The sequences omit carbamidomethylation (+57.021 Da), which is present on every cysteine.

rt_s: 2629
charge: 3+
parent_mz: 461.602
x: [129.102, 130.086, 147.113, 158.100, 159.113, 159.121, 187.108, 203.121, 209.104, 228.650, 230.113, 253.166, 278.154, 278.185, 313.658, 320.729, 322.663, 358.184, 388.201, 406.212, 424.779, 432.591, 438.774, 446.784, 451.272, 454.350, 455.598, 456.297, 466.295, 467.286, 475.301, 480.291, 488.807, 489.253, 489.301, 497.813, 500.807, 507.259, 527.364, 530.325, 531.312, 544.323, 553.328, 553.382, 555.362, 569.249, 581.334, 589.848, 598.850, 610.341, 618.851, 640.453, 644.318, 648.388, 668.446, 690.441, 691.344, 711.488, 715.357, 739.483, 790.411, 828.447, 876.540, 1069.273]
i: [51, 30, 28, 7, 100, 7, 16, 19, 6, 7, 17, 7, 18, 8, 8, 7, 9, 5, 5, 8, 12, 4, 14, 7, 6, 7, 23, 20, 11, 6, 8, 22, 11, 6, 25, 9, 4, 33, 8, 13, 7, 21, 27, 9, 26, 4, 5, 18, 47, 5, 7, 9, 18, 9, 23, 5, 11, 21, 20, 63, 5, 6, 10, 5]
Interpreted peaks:
147.113,y(1) +K
278.154,y(2) +M
406.212,y(3) +Q
507.259,y(4) +T
644.318,y(5) +H
322.663,y(5)²⁺
715.357,y(6) +A
358.184,y(6)²⁺
828.447,y(7) +I
598.850,y(10)²⁺ +IRV
648.388,y(11)²⁺ +V
432.591,y(11)³⁺
187.108,b(2) +SV
456.297,b(4) +IR
228.650,b(4)²⁺
555.362,b(5) +V
278.185,b(5)²⁺
668.446,b(6) +I
739.483,b(7) +A
876.540,b(8) +H
438.774,b(8)²⁺
489.301,b(9)²⁺ +T
553.328,b(10)²⁺ +Q
618.851,b(11)²⁺ +M
129.102,y(1)-H2O
130.086,y(1)-NH3
388.201,y(3)-H2O
489.253,y(4)-H2O
313.658,y(5)-H2O²⁺
589.848,y(10)-H2O²⁺
480.291,b(9)-H2O²⁺
544.323,b(10)-H2O²⁺
610.341,b(11)-NH3²⁺
159.113,a(2)
527.364,a(5)
640.453,a(6)
711.488,a(7)
455.598,parent-H2O³⁺
209.104,AH internal
230.113,TQ internal
Peptide: SVIRVIAHTQMK [0.99]
Chemical formula: C60H107N19O16S | Protein match: 60S ribosomal protein L3 (LOC113506956, A0A7E5WYP5) | Organism: Trichoplusia ni | Precursor neutral mass: 1381.784 Da | Specificity: one end was not made by the enzyme | Residues whose order the peaks leave open: I3-R4

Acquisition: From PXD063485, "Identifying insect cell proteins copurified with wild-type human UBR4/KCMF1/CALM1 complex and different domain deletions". The sample was prepared from Trichoplusia ni. Sample conditions: strain: High Five cells; material: purified recombinant human UBR4/KCMF1/CALM1 complex with copurified insect proteins; extract: HisTrap affinity and size-exclusion purification. Digest: trypsin. Recorded with HCD fragmentation (instrument: Orbitrap Exploris 480).